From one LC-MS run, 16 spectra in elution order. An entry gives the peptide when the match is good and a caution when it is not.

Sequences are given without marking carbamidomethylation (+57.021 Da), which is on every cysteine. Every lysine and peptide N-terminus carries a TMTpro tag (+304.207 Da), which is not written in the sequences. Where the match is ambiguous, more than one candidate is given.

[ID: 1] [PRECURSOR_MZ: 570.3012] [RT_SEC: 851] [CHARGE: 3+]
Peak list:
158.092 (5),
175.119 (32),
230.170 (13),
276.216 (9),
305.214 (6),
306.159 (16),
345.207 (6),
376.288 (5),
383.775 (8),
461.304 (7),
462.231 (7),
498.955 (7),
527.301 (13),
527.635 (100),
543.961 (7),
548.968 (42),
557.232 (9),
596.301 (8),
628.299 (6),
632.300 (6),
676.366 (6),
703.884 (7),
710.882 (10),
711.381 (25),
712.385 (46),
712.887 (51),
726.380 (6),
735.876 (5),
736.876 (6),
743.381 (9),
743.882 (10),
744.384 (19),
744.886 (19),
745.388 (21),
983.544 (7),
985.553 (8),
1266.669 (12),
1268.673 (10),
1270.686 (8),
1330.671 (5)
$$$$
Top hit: M[Oxidation]KEM[Oxidation]SASER
Confidence: 50%
Assignments: 158.092 y1-NH3, 175.119 y1, 305.214 cleaved tag, 462.231 y4, 548.968 precursor-CH4SO 3+, 632.300 y6-CH4SO

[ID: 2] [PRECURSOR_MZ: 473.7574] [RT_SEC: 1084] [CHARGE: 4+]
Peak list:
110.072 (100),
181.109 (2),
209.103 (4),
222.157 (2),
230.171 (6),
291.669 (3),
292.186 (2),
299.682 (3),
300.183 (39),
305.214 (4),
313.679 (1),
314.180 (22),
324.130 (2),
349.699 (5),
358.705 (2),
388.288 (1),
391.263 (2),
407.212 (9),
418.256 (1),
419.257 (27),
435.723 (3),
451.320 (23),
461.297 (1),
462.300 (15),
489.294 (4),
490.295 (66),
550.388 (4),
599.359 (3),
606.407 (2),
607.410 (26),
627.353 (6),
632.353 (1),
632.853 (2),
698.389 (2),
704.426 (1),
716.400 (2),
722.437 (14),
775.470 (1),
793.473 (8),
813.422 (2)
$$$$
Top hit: GGAFDDGVFDGVK
Confidence: 95%
Calculated mass: 1890.9973 Da
Intensity explained: 43%
Bond coverage: 6 of 12
Assignments: 305.214 cleaved tag, 391.263 a2, 419.257 b2, 451.320 y1, 462.300 a3, 490.295 b3, 550.388 y2, 607.410 y3, 704.426 y4-H2O, 722.437 y4

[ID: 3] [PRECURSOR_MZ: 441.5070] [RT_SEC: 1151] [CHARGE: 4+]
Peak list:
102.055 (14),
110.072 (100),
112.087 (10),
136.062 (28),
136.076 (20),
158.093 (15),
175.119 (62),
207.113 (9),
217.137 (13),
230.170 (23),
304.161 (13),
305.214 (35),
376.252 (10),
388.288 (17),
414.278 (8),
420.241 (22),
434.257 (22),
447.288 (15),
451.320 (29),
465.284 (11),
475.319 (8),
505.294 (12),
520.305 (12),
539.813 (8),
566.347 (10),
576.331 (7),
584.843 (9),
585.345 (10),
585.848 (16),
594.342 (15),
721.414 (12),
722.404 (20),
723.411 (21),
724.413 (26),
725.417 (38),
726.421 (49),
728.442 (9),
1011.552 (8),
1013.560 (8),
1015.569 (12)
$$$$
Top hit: EAESLHQGKR
Confidence: 40%
Assignments: 102.055 immonium E, 110.072 immonium H, 112.087 immonium R-NH3, 158.093 y1-NH3, 175.119 y1, 305.214 cleaved tag, 420.241 y8 3+, 434.257 b1, 465.284 y5 2+, 505.294 b2

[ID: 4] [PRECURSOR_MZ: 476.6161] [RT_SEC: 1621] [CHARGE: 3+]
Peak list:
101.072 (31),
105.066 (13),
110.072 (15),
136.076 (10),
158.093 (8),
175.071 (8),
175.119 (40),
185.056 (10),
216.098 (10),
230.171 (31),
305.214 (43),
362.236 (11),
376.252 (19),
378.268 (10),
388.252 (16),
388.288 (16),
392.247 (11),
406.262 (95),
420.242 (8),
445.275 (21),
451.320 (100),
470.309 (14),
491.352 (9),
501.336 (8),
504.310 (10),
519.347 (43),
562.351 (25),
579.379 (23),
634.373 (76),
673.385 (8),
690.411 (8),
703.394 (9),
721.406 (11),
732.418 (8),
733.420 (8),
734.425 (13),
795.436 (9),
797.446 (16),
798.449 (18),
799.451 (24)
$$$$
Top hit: unassigned

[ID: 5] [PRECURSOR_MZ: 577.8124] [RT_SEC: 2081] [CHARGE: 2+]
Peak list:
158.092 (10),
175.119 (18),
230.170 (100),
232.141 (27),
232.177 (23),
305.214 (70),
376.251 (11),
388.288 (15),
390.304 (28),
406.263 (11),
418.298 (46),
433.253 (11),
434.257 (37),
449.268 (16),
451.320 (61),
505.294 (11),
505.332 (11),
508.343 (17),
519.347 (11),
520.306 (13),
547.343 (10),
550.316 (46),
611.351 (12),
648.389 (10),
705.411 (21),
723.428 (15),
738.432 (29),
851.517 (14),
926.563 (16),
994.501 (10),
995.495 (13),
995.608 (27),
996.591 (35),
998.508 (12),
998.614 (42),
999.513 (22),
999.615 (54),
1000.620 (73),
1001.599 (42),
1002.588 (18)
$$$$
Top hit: LSASMEGR
Confidence: 55%
Assignments: 158.092 y1-NH3, 175.119 y1, 232.141 y2, 305.214 cleaved tag, 390.304 a1, 418.298 b1, 505.332 b2

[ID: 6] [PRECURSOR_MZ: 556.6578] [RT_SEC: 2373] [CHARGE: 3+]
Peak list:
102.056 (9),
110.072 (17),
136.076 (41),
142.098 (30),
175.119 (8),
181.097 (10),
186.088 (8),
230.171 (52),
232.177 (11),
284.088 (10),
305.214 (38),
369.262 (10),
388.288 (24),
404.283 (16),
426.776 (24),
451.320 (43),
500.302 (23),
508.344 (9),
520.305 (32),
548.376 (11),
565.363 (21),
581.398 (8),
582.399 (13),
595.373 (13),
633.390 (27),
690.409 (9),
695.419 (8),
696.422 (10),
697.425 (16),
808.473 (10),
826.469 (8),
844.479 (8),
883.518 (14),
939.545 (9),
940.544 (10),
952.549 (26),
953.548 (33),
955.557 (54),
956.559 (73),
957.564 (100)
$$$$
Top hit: GSALGQDAVNK
Confidence: 85%
Calculated mass: 1666.9499 Da
Intensity explained: 19%
Bond coverage: 5 of 10
Assignments: 305.214 cleaved tag, 451.320 y1, 520.305 b3, 565.363 y2, 633.390 b4, 690.409 b5

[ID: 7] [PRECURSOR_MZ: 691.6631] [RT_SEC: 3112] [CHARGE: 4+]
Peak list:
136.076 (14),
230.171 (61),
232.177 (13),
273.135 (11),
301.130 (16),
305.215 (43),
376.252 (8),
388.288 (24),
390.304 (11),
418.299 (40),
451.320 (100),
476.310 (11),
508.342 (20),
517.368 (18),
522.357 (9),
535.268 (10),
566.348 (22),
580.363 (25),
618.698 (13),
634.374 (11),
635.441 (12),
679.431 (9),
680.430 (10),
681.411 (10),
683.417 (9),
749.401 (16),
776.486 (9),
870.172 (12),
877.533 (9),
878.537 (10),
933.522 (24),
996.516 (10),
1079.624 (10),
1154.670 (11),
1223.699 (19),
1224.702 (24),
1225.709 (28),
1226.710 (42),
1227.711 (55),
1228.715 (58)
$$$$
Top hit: KVDVKDAVGEETEK
Confidence: 85%
Calculated mass: 2762.6172 Da
Intensity explained: 23%
Bond coverage: 5 of 13
Organism: Arabidopsis thaliana
Assignments: 305.215 cleaved tag, 451.320 y1, 476.310 b3 2+, 580.363 y2, 681.411 y3, 996.516 y6

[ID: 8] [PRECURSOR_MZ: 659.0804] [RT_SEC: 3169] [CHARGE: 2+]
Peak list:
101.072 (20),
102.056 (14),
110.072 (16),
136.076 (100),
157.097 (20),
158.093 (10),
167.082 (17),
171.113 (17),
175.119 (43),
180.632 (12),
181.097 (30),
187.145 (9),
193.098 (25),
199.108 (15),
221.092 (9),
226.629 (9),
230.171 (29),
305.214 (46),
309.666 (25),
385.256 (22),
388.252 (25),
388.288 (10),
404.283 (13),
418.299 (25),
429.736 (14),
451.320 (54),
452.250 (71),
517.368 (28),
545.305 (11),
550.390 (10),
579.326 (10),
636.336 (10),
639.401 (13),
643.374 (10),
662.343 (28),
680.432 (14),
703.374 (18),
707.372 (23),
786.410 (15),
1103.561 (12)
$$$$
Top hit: no peptide assigned

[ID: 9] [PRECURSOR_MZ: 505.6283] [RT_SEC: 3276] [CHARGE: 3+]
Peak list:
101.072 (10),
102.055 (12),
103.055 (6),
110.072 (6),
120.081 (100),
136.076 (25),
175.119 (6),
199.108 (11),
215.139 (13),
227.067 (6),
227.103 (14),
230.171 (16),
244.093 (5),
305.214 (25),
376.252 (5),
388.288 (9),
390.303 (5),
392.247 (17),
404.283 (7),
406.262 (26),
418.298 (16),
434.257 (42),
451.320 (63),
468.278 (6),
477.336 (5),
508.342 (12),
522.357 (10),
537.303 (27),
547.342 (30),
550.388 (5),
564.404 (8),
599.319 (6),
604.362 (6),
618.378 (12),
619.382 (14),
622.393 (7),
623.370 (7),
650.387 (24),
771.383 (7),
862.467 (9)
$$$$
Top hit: TMLIEDGK
Confidence: 90%
Calculated mass: 1513.8671 Da
Intensity explained: 32%
Bond coverage: 6 of 7
Organism: Arabidopsis thaliana
Assignments: 102.055 immonium E, 305.214 cleaved tag, 406.262 b1, 451.320 y1, 508.342 y2, 537.303 b2, 622.393 a3, 623.370 y3, 650.387 b3

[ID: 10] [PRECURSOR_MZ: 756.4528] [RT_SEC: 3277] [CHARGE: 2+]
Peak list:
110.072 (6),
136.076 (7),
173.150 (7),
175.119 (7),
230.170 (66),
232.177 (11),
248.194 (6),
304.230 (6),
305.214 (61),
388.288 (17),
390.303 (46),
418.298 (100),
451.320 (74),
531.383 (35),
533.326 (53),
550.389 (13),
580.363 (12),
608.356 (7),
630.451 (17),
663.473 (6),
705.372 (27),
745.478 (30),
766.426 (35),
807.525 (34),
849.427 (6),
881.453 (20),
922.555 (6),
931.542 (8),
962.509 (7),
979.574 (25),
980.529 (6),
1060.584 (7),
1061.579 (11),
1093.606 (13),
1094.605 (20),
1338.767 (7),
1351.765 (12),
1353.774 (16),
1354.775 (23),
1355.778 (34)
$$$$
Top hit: ILVDGEEK picked at isotope +1
Confidence: 90%
Calculated mass: 1509.8900 Da
Intensity explained: 56%
Bond coverage: 6 of 7
Assignments: 305.214 cleaved tag, 390.303 a1, 418.298 b1, 451.320 y1, 531.383 b2, 580.363 y2, 630.451 b3, 745.478 b4, 766.426 y4, 881.453 y5, 931.542 b6, 962.509 y6-H2O, 980.529 y6, 1060.584 b7, 1061.579 b7 isotope, 1093.606 y7, 1094.605 y7 isotope

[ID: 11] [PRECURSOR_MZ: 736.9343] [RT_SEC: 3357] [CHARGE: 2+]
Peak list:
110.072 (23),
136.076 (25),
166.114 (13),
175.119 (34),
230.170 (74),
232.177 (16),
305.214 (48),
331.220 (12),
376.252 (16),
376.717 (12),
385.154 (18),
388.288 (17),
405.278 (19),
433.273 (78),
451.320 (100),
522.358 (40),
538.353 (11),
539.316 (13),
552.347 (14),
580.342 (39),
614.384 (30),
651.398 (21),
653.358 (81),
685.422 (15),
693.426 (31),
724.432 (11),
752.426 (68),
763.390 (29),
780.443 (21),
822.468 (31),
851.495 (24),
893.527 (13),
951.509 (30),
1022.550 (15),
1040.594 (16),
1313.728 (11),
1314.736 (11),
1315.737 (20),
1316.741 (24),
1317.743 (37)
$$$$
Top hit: QFLEEAK
Confidence: 75%
Other contenders: AGFLEEAK (confidence 15%)
More than one peptide fits the precursor and some of the fragments.
Assignments for the leading candidate: 305.214 cleaved tag, 405.278 a1, 433.273 b1, 451.320 y1, 522.358 y2, 552.347 a2, 580.342 b2, 651.398 y3, 693.426 b3, 780.443 y4, 822.468 b4, 893.527 y5, 951.509 b5, 1022.550 b6, 1040.594 y6

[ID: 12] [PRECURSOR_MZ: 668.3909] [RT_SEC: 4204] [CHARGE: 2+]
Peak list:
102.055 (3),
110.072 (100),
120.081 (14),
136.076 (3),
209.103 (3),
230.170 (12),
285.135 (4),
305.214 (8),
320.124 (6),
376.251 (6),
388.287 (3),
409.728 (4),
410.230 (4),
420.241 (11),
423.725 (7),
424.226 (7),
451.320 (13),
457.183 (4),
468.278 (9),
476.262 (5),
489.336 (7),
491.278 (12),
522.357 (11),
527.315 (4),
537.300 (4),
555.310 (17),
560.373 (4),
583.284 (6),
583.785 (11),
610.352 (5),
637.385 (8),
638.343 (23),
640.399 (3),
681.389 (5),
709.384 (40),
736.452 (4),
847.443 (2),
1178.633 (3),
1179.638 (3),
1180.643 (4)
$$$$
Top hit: ALLEEPFGR
Confidence: 25%
Assignments: 102.055 immonium E, 120.081 immonium F, 305.214 cleaved tag, 376.251 b1, 476.262 y4, 489.336 b2

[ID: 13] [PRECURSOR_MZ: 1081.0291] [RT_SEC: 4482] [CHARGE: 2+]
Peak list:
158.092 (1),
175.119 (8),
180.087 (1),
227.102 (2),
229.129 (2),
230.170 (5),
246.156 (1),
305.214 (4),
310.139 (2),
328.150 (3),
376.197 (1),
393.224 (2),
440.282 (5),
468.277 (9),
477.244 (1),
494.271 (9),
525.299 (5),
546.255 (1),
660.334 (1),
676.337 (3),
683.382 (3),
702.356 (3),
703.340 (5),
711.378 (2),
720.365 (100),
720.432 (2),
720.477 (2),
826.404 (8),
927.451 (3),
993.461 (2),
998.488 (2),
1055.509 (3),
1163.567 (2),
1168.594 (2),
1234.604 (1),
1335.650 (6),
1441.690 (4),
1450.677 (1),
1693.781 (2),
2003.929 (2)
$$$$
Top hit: none found

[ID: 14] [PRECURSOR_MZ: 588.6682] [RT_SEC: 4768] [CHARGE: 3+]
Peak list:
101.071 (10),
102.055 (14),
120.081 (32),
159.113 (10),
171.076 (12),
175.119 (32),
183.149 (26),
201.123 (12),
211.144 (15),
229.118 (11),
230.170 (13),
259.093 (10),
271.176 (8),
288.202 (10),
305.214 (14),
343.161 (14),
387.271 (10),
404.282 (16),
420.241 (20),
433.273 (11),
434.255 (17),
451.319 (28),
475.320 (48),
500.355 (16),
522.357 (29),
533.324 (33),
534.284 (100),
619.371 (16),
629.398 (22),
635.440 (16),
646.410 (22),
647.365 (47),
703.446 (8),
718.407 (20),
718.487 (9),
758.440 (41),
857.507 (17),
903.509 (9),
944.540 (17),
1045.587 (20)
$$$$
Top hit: unidentified

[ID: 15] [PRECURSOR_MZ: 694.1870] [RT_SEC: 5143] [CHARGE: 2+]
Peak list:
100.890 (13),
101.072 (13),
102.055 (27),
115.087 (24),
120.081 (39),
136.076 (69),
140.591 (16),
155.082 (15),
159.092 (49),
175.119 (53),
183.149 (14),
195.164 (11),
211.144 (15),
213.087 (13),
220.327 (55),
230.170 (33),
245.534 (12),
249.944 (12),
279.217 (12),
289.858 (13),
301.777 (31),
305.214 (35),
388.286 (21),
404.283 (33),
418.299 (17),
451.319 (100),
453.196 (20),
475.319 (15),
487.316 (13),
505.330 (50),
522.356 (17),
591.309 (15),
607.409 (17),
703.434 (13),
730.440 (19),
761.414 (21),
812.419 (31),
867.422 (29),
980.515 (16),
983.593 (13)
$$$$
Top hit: unassigned

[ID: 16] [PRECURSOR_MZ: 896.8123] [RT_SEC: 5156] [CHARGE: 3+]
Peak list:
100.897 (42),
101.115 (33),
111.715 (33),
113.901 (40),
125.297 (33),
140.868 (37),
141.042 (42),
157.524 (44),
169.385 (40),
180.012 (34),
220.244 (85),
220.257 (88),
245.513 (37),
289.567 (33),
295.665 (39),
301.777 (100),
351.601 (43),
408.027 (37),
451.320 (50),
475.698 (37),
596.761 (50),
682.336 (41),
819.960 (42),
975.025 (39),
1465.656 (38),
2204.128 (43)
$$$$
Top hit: none found

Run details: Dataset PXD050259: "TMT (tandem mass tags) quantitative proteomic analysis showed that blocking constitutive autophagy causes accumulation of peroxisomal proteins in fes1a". The sample originates from Arabidopsis thaliana. Sample conditions: material: seedlings; medium: MS solid medium. The digestion used trypsin. Tandem mass spectra were obtained on Q Exactive HF by means of HCD fragmentation.